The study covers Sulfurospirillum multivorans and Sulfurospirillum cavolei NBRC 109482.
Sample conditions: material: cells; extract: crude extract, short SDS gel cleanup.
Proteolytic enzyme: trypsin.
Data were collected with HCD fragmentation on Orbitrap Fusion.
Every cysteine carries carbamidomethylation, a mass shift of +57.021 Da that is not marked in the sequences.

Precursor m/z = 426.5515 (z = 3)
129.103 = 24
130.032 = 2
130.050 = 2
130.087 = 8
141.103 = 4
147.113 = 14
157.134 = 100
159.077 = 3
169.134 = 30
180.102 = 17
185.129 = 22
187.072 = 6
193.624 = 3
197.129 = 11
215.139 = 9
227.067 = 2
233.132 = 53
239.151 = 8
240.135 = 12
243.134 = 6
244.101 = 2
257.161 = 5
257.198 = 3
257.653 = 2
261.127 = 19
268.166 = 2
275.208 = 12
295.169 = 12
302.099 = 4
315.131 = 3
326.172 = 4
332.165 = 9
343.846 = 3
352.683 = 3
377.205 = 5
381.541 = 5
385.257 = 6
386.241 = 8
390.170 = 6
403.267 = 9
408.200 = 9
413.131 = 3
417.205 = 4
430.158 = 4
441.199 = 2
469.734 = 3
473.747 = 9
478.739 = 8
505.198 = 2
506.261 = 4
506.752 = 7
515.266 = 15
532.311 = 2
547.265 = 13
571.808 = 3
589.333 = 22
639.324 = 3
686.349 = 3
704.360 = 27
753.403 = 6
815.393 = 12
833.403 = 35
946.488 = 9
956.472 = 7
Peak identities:
147.113  y(1) +K
275.208  y(2) +K
403.267  y(3) +Q
532.311  y(4) +E
589.333  y(5) +G
295.169  y(5)++
704.360  y(6) +D
352.683  y(6)++
833.403  y(7) +E
417.205  y(7)++
946.488  y(8) +I
473.747  y(8)++
547.265  y(9)++ +M[Oxidation]
185.129  b(2) +AL
332.165  b(3) +M[Oxidation]
129.103  y(1)-H2O
130.087  y(1)-NH3
257.198  y(2)-H2O
385.257  y(3)-H2O
386.241  y(3)-NH3
193.624  y(3)-NH3++
257.653  y(4)-H2O++
686.349  y(6)-H2O
815.393  y(7)-H2O
408.200  y(7)-H2O++
515.266  y(9)-CH4SO++
268.166  b(3)-CH4SO
157.134  a(2)
639.324  precursor++
159.077  internal GE-CO
187.072  internal GE
215.139  internal IE-CO
233.132  internal LM[Oxidation]-CO
243.134  internal IE
257.161  internal QK
261.127  internal LM[Oxidation]
302.099  internal EDG
315.131  internal GEQ
390.170  internal M[Oxidation]IE
430.158  internal DGEQ
505.198  internal M[Oxidation]IED
Shortlist:
1. ALM[Oxidation]IEDGEQKK | 0.99
PTMs: oxidation on M3 | Mass error: -0.5 ppm | Cleavages seen: 9 of 10 | Species: Sulfurospirillum multivorans